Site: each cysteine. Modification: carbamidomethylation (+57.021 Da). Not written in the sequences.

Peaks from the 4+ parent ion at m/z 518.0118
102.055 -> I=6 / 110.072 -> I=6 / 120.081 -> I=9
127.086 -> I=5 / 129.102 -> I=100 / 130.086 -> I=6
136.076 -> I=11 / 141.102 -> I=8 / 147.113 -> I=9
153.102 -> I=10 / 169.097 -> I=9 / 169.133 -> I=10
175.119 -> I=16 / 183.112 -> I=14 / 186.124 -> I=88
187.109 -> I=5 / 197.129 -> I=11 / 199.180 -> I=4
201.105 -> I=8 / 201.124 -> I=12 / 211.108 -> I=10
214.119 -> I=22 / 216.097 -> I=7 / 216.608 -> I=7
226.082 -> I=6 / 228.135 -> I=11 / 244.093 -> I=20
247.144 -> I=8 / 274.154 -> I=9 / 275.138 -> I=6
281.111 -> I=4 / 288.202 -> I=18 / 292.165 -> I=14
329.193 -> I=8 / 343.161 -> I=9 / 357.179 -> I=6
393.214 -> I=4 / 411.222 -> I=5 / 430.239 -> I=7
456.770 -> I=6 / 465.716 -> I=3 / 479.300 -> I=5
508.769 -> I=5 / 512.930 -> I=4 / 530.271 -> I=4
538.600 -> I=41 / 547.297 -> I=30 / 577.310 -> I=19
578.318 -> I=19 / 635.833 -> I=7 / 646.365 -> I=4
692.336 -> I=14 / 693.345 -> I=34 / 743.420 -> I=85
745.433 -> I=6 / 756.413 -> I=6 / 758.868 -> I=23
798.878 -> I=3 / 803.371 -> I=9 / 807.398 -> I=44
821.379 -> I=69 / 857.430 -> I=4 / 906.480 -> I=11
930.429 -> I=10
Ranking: {"LNEVPMDDKDRPYHIAR": 0.99}
Formula: C89H141N27O28S; Calculated mass: 2068.0160 Da; Error: +1.0 ppm; Matched intensity: 26%; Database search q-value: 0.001; Protein: Uncharacterized protein (H312_01427, A0A059F1T9); Location: 335-351; Taxon: Anncaliia algerae; Neutral mass: 2068.018 Da; Stretches of unproven order: L1-N2, K9-D10, P12-A16
Peak assignments:
mz,ion
102.055,E immonium
110.072,H immonium
136.076,Y immonium
175.119,y(1)
211.108,b(2)-NH3
228.135,b(2)
343.161,int. NEV
357.179,b(3)
456.770,y(7)^2
538.600,y(13)^3
578.318,y(9)^2
635.833,y(10)^2
693.345,y(11)^2
756.413,y(6)
758.868,y(12)^2
798.878,y(13)-NH3^2
807.398,y(13)^2

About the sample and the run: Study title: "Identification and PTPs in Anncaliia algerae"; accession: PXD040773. The origin of the sample is Anncaliia algerae. The study sought new polar tube proteins of the microsporidian Anncaliia algerae. Polar tubes were purified from germinated spores, and their proteins were extracted in three ways (total extract, SDS extract, and sequential SDS then DTT extract) and identified by LC-MS/MS. Experimental condition: material: purified polar tubes from germinated spores; extract: 2.5% SDS extract. Protease used: trypsin. The spectra come from Q Exactive HF, and fragmentation was by HCD.